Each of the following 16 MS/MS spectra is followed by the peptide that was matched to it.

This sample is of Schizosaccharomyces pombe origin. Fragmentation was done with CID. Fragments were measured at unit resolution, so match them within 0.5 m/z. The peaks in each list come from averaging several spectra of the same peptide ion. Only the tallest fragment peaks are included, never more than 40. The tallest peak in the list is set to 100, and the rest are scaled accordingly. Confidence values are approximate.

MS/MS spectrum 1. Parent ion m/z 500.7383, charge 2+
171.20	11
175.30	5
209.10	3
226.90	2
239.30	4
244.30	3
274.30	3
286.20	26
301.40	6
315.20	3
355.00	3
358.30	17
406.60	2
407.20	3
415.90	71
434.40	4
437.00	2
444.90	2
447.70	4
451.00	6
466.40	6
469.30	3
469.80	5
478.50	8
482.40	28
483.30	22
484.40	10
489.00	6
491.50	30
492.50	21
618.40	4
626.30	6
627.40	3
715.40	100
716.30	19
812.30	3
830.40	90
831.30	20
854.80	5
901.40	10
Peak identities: 715.40 = y6, 830.40 = y7, 415.90 = y7²⁺, 491.50 = prec-H2O²⁺, 286.20 = b3, 831.30 = y7+i, 716.30 = y6+i, 358.30 = y6²⁺ or y3-NH3, 171.20 = b2, 901.40 = y8, 626.30 = b6, 618.40 = y5, 469.30 = a5, 627.40 = b6+i
Top candidate: VADPNENNK
ID confidence: high, 99%
Monoisotopic mass: 999.4621 Da; Species: Schizosaccharomyces pombe

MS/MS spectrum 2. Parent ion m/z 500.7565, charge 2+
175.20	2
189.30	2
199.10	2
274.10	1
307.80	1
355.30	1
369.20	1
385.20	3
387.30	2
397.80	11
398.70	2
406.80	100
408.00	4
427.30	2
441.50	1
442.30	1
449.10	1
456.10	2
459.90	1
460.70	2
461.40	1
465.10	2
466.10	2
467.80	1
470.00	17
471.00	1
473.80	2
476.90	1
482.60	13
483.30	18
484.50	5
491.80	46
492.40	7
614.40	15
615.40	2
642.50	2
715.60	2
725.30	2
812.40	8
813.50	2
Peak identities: 406.80 = y7²⁺, 491.80 = prec-H2O²⁺, 614.40 = y5, 397.80 = y7-H2O²⁺, 812.40 = y7, 385.20 = y3-NH3, 615.40 = y5+i, 175.20 = y1, 813.50 = y7+i, 189.30 = b2, 387.30 = b4
Top candidate: TSPTPDQVR
ID confidence: high, 99%
Monoisotopic mass: 999.4985 Da; Species: Schizosaccharomyces pombe

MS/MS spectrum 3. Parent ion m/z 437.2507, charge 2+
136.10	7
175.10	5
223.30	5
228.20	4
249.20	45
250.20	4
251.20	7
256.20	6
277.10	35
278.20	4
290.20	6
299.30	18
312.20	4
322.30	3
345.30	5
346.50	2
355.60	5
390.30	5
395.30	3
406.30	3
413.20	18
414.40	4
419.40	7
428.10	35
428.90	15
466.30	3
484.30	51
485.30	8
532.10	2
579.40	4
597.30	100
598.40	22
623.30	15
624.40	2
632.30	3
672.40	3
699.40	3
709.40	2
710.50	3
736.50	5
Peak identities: 597.30 = y5, 484.30 = y4, 249.20 = a2, 277.10 = b2, 428.10 = prec-H2O²⁺, 598.40 = y5+i, 413.20 = y3, 299.30 = y5²⁺, 485.30 = y4+i, 390.30 = b3, 175.10 = y1, 579.40 = y5-H2O, 414.40 = y3+i, 312.20 = y2, 699.40 = b6, 466.30 = y4-H2O, 710.50 = y6
Top candidate: YLIATHR
ID confidence: high, 99%
Monoisotopic mass: 872.4868 Da; Species: Schizosaccharomyces pombe

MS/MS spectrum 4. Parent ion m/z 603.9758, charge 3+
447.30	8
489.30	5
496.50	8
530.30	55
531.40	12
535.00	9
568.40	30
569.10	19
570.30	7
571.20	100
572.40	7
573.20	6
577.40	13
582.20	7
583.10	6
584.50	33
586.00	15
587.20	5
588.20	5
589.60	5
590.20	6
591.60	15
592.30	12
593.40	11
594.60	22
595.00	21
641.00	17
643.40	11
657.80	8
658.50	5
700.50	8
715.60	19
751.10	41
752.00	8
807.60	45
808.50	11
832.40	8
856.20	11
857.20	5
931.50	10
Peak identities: 571.20 = y15³⁺, 530.30 = y5, 807.60 = y14²⁺, 751.10 = y13²⁺, 584.50 = b10²⁺, 715.60 = y12²⁺, 641.00 = b11²⁺, 531.40 = y5+i, 643.40 = y6, 856.20 = y15²⁺, 447.30 = y8²⁺, 657.80 = y11²⁺
Top candidate: VPIADEYELHLPSGNR
ID confidence: high, 99%
Monoisotopic mass: 1808.9057 Da; Species: Schizosaccharomyces pombe

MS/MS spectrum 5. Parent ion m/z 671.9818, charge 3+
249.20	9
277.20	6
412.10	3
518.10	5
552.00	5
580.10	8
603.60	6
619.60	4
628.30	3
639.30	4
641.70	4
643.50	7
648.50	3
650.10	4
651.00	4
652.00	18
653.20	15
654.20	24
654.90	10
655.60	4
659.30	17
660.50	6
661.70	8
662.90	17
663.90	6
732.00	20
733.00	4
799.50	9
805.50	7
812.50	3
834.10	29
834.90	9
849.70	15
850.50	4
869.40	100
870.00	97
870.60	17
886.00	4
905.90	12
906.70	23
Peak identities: 869.40 = y16²⁺, 834.10 = y15²⁺, 732.00 = y13²⁺, 652.00 = y12²⁺, 249.20 = a2, 580.10 = y16³⁺, 805.50 = y14²⁺, 277.20 = b2, 603.60 = y11²⁺, 886.00 = b16²⁺
Top candidate: YLAGFC[+57.0215]PLGPNC[+57.0215]PDAHPK
ID confidence: high, 99%
Monoisotopic mass: 2012.9237 Da; Species: Schizosaccharomyces pombe

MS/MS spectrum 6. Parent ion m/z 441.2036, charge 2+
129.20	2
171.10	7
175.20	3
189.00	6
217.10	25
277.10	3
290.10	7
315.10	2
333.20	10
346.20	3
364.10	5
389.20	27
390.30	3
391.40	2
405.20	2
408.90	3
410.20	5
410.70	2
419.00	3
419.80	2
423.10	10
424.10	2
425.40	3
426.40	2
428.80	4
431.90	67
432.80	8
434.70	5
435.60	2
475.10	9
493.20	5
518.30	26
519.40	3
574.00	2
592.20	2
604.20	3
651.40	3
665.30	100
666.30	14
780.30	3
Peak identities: 665.30 = y5, 431.90 = prec-H2O²⁺, 389.20 = y3, 518.30 = y4, 217.10 = b2, 666.30 = y5+i, 333.20 = y5²⁺, 475.10 = b4-H2O, 290.10 = y2, 189.00 = a2, 364.10 = b3, 493.20 = b4, 519.40 = y4+i, 175.20 = y1, 780.30 = y6, 346.20 = b3-H2O, 390.30 = y3+i, 592.20 = b5
Top candidate: TDFEVDR
ID confidence: high, 99%
Monoisotopic mass: 880.3927 Da; Species: Schizosaccharomyces pombe

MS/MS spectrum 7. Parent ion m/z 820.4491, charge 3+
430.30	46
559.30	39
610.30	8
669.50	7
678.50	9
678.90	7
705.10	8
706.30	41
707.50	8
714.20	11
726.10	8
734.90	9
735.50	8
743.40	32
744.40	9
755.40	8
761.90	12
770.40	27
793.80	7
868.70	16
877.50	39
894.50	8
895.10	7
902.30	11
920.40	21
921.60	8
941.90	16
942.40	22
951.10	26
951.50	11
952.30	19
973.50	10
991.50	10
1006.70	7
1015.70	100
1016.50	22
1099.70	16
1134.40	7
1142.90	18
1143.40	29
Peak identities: 1015.70 = b19²⁺, 430.30 = y4, 706.30 = y6, 877.50 = b17²⁺, 559.30 = y5, 1143.40 = b22²⁺, 770.40 = b15²⁺, 951.10 = b18²⁺, 920.40 = y8, 868.70 = b17-H2O²⁺, 1099.70 = b21²⁺, 991.50 = y9, 973.50 = y9-H2O, 678.50 = b13²⁺, 734.90 = b14²⁺, 726.10 = b14-H2O²⁺, 921.60 = y8+i, 1006.70 = b19-H2O²⁺, 669.50 = b13-H2O²⁺
Top candidate: YGLGPGRLESVLLLALTM[+15.9949]EPASR
ID confidence: fairly high, 90%
Monoisotopic mass: 2458.3254 Da; Species: Schizosaccharomyces pombe

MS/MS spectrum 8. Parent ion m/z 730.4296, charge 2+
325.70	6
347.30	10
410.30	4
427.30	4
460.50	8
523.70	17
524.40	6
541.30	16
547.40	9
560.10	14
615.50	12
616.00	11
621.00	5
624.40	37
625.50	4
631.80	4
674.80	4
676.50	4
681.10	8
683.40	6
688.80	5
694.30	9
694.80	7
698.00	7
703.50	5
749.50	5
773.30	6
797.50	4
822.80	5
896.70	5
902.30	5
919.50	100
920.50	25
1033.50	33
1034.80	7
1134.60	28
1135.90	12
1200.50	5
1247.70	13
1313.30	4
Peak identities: 919.50 = y8, 624.40 = y11²⁺, 1033.50 = y9, 1134.60 = y10, 920.50 = y8+i, 541.30 = b5, 1247.70 = y11, 615.50 = y11-H2O²⁺, 347.30 = y3, 694.30 = y6, 547.40 = y5, 460.50 = y4 or y8²⁺, 681.10 = y12²⁺, 524.40 = b5-NH3, 749.50 = b7-NH3, 1200.50 = b11, 410.30 = b4-NH3, 427.30 = b4, 676.50 = y6-H2O
Top candidate: VLLTNPQFSLSIK
ID confidence: high, 99%
Monoisotopic mass: 1458.8446 Da; Species: Schizosaccharomyces pombe

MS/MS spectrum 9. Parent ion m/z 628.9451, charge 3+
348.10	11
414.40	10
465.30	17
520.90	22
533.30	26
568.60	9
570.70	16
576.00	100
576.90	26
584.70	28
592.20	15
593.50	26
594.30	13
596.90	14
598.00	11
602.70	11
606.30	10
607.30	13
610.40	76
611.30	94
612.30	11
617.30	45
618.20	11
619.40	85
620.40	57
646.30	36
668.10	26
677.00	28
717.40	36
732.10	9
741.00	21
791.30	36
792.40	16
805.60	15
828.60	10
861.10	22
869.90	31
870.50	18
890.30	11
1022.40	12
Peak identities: 611.30 = b11-H2O²⁺, 717.40 = y6, 646.30 = y5 or y11²⁺, 869.90 = b15²⁺, 677.00 = b12²⁺, 584.70 = b10²⁺, 533.30 = y4, 861.10 = b15-H2O²⁺, 520.90 = b9²⁺, 741.00 = b13²⁺, 805.60 = b14²⁺, 1022.40 = b9-H2O
Top candidate: VNHENDESDQALQEEK
ID confidence: high, 99%
Monoisotopic mass: 1883.8133 Da; Species: Schizosaccharomyces pombe

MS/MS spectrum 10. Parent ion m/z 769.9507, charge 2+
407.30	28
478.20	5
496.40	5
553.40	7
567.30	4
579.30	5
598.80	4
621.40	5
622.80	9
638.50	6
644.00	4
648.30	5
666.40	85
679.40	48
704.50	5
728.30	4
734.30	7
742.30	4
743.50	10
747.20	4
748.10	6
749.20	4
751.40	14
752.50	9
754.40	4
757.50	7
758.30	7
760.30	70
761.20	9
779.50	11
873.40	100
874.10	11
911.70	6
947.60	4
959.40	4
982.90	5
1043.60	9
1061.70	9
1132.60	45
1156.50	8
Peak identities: 873.40 = y9, 666.40 = b7, 760.30 = y8, 1132.60 = b12, 407.30 = y4, 779.50 = b8, 1043.60 = y11 or b11-H2O, 1061.70 = b11, 1156.50 = y12, 553.40 = b6, 638.50 = a7, 478.20 = y5, 496.40 = b5, 648.30 = b7-H2O, 742.30 = y8-H2O, 947.60 = b10
Top candidate: VIGIIGILPANAPGAY
ID confidence: high, 99%
Monoisotopic mass: 1537.8868 Da; Species: Schizosaccharomyces pombe

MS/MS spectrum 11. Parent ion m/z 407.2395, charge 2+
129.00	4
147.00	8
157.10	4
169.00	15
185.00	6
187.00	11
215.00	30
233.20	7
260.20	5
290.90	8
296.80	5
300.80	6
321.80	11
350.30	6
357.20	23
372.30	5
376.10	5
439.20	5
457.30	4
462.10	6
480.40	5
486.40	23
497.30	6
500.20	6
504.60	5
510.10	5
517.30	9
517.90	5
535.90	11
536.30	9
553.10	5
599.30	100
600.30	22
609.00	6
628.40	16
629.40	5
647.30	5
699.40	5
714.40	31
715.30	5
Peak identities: 599.30 = y5, 714.40 = y6, 215.00 = b2, 486.40 = y4, 357.20 = y3, 600.30 = y5+i, 187.00 = a2, 536.30 = b5-H2O, 147.00 = y1, 439.20 = b4-H2O, 715.30 = y6+i, 260.20 = y2, 457.30 = b4, 129.00 = y1-H2O
Top candidate: VDIEPLK
ID confidence: high, 99%
Monoisotopic mass: 812.4644 Da; Species: Schizosaccharomyces pombe

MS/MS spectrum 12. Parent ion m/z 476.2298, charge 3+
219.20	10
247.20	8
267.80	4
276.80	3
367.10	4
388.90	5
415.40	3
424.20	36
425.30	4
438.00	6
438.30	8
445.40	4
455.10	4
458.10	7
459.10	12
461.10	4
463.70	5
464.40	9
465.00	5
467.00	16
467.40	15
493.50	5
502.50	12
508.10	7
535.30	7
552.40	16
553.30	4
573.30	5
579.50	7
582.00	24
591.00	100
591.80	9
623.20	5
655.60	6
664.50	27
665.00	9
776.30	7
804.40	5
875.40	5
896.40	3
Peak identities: 591.00 = y11²⁺, 424.20 = y4, 664.50 = y12²⁺, 582.00 = y11-H2O²⁺, 552.40 = y5, 502.50 = b9²⁺, 219.20 = a2, 438.30 = b8²⁺, 247.20 = b2, 535.30 = y5-NH3, 804.40 = b7, 875.40 = b8, 553.30 = y5+i, 425.30 = y4+i, 896.40 = y9, 276.80 = y5²⁺
Top candidate: VFFHSDAAQGYGK
ID confidence: high, 99%
Monoisotopic mass: 1425.6677 Da; Species: Schizosaccharomyces pombe

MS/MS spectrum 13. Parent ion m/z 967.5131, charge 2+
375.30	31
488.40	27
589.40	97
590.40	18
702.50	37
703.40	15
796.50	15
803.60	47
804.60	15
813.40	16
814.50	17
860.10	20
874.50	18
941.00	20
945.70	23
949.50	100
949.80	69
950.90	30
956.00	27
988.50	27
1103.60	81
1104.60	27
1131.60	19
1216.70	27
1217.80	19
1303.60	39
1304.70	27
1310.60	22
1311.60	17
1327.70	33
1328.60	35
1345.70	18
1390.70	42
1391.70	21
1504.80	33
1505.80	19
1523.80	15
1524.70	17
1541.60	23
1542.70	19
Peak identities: 589.40 = y5, 1103.60 = y10, 803.60 = y7, 1390.70 = y13, 1303.60 = y12, 702.50 = y6, 1328.60 = b13-NH3, 1327.70 = b13-H2O, 1504.80 = y14, 375.30 = y3, 988.50 = y9, 1104.60 = y10+i, 488.40 = y4, 1304.70 = y12+i, 1216.70 = y11, 1391.70 = y13+i, 860.10 = y16²⁺, 1131.60 = b11, 1217.80 = y11+i, 1505.80 = y14+i, 874.50 = y8, 590.40 = y5+i, 1345.70 = b13, 814.50 = b8-NH3, 813.40 = b8-H2O, 703.40 = y6+i, 804.60 = y7+i
Top candidate: TNTLNSSIDNATLTILSR
ID confidence: high, 99%
Monoisotopic mass: 1933.0116 Da; Species: Schizosaccharomyces pombe

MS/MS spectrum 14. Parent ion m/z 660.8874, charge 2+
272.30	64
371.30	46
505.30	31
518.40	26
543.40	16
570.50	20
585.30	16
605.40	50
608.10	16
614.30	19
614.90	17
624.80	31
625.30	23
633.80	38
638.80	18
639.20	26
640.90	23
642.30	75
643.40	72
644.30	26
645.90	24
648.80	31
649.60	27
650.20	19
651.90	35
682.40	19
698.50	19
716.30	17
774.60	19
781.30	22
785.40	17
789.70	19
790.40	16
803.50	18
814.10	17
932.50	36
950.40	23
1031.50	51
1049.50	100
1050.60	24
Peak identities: 1049.50 = b10, 272.30 = y2, 605.40 = y5, 371.30 = y3, 932.50 = b9-H2O, 651.90 = prec-H2O²⁺, 518.40 = y4, 1050.60 = b10+i, 950.40 = b9, 698.50 = b7-H2O, 789.70 = y7, 803.50 = b8, 716.30 = b7, 785.40 = b8-H2O, 585.30 = b6-H2O
Top candidate: TIVAFALSFVPR
ID confidence: fairly high, 90%
Monoisotopic mass: 1319.7602 Da; Species: Schizosaccharomyces pombe

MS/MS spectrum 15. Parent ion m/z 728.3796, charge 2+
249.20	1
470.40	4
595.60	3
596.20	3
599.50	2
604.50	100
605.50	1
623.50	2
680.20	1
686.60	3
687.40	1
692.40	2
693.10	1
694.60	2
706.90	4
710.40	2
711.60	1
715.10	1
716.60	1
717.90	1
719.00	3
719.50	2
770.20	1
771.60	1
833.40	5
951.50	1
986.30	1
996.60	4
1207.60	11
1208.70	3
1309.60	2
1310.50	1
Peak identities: 604.50 = y10²⁺, 1207.60 = y10, 833.40 = y7, 996.60 = y8, 470.40 = y4, 1208.70 = y10+i, 686.60 = y6, 719.50 = prec-H2O²⁺, 599.50 = y5, 687.40 = y6+i
Top candidate: TFPNYFSEPLLK
ID confidence: high, 99%
Monoisotopic mass: 1454.7446 Da; Species: Schizosaccharomyces pombe

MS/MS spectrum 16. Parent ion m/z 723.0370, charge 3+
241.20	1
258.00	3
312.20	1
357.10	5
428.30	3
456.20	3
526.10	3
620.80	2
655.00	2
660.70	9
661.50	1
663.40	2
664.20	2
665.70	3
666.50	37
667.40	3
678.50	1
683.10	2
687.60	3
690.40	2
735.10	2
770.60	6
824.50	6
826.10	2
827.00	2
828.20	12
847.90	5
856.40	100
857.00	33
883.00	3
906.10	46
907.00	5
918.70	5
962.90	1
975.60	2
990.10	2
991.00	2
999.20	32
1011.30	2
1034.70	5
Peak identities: 856.40 = y16²⁺, 906.10 = y17²⁺, 666.50 = y18³⁺, 999.20 = y18²⁺, 828.20 = y15²⁺, 660.70 = y18-H2O³⁺ or y18-NH3³⁺, 770.60 = y14²⁺, 357.10 = b3, 918.70 = b17²⁺, 1034.70 = y19²⁺, 456.20 = b4, 428.30 = a4, 883.00 = b16²⁺, 663.40 = y6
Top candidate: VAWVGDANNVLHDLM[+15.9949]IANAK
ID confidence: high, 99%
Monoisotopic mass: 2166.0892 Da; Species: Schizosaccharomyces pombe